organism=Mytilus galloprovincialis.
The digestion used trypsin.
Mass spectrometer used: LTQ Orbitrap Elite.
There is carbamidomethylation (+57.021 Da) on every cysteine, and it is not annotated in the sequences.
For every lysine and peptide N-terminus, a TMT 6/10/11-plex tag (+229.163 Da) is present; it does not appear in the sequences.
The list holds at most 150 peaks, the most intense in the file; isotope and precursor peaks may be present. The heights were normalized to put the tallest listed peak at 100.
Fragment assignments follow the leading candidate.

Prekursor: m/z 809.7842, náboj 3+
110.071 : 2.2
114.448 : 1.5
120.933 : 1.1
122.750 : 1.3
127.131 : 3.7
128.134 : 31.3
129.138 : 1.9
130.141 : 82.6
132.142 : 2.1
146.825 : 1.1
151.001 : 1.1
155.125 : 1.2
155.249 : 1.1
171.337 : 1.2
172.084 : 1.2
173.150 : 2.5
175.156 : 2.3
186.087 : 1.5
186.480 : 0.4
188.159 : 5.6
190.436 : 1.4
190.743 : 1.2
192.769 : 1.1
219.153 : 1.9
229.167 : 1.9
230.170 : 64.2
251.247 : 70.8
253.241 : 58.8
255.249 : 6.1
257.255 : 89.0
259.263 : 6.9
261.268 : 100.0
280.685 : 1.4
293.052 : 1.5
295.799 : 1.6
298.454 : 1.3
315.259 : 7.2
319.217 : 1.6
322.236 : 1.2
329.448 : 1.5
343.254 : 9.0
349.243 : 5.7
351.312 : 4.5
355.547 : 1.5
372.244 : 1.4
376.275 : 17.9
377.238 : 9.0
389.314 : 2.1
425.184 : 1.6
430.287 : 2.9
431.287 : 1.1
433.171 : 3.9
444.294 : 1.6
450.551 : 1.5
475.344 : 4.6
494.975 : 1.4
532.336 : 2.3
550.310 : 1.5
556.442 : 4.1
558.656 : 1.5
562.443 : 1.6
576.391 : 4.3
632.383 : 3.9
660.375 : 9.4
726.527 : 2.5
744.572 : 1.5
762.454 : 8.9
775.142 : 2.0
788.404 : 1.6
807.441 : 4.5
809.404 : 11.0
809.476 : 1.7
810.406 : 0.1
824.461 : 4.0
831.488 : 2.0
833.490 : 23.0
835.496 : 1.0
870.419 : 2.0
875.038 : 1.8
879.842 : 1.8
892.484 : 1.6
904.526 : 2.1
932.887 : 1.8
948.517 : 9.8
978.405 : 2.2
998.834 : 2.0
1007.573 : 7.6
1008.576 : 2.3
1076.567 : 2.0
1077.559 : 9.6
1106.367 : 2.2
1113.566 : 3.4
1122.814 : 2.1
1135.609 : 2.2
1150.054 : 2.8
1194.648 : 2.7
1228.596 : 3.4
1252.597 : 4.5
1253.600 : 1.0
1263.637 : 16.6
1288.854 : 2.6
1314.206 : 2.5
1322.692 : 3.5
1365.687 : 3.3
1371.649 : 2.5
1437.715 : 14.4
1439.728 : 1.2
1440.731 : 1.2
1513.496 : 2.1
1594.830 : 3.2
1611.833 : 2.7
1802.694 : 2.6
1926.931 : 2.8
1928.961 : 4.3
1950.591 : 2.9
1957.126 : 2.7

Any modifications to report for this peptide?
No modifications to list.

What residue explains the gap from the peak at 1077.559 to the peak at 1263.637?
The step is 186.078; tryptophan (W) has residue mass 186.079 and matches it.

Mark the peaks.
{"376.275": "y1 +K", "475.344": "y2 +V", "576.391": "y3 +T", "762.454": "y5 +GE", "833.490": "y6 +A", "948.517": "y7 +D", "1077.559": "y8 +E", "1263.637": "y9 +W", "343.254": "b1 +I", "430.287": "b2 +S", "660.375": "b4 +TE", "807.441": "b5 +F", "315.259": "a1", "632.383": "a4", "230.170": "whole tag", "127.131": "reporter", "128.134": "reporter", "129.138": "reporter", "130.141": "reporter", "431.287": "b2 iso1"}

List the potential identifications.
- ISTEFKWEDAGETVK [0.99]

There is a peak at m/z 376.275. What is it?
What appears at m/z 376.275 is y1, namely the last residue (K), charge 1+.